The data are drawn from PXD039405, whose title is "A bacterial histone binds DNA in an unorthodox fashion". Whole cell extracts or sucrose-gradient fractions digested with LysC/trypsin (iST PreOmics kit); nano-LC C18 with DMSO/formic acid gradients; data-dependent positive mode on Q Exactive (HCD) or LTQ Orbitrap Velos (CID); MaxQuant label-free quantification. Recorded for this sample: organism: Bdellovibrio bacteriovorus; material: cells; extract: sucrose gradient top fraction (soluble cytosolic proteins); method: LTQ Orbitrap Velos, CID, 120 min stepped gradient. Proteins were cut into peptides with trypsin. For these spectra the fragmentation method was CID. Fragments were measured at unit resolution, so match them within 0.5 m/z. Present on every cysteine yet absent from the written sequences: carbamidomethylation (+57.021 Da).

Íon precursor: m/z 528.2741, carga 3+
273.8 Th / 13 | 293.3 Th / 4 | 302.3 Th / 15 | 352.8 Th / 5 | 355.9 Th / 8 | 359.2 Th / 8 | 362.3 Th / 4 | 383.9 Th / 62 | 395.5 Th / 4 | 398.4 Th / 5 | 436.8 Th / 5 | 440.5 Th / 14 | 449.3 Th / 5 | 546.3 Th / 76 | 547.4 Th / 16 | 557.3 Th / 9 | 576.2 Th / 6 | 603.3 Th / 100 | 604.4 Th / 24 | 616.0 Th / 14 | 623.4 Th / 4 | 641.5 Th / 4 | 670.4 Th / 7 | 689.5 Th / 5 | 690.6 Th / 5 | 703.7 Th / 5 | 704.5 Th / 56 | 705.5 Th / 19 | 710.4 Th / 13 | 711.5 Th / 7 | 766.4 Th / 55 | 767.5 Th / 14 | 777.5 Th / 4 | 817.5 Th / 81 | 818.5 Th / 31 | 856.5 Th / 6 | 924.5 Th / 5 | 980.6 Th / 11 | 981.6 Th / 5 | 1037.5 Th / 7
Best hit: KGEELFLYGPSGTGK
Confidence in the match: high, 99%
Chemical formula: C72H111N17O23 | Monoisotopic mass: 1581.8039 Da | Explained intensity: 84% | Protein: Methionine ABC transporter ATP-binding protein (B9G79_13110, A0A1Z3NAD5) | Species: Bdellovibrio bacteriovorus
Identified fragments:
273.8 Th / 13 [y6 2+] | 293.3 Th / 4 [y7-H2O 2+] | 302.3 Th / 15 [y7 2+] | 352.8 Th / 5 [b6 2+] | 355.9 Th / 8 [n/a] | 359.2 Th / 8 [n/a] | 362.3 Th / 4 [y4] | 383.9 Th / 62 [y8 2+] | 395.5 Th / 4 [n/a] | 398.4 Th / 5 [n/a] | 436.8 Th / 5 [n/a] | 440.5 Th / 14 [y9 2+] | 449.3 Th / 5 [y5] | 546.3 Th / 76 [y6] | 547.4 Th / 16 [y6 iso1] | 557.3 Th / 9 [b5] | 576.2 Th / 6 [n/a] | 603.3 Th / 100 [y7] | 604.4 Th / 24 [y7 iso1] | 616.0 Th / 14 [n/a] | 623.4 Th / 4 [n/a] | 641.5 Th / 4 [n/a] | 670.4 Th / 7 [n/a] | 689.5 Th / 5 [n/a] | 690.6 Th / 5 [n/a] | 703.7 Th / 5 [n/a] | 704.5 Th / 56 [b6] | 705.5 Th / 19 [b6 iso1] | 710.4 Th / 13 [n/a] | 711.5 Th / 7 [n/a] | 766.4 Th / 55 [y8] | 767.5 Th / 14 [y8 iso1] | 777.5 Th / 4 [n/a] | 817.5 Th / 81 [b7] | 818.5 Th / 31 [b7 iso1] | 856.5 Th / 6 [n/a] | 924.5 Th / 5 [n/a] | 980.6 Th / 11 [b8] | 981.6 Th / 5 [b8 iso1] | 1037.5 Th / 7 [b9]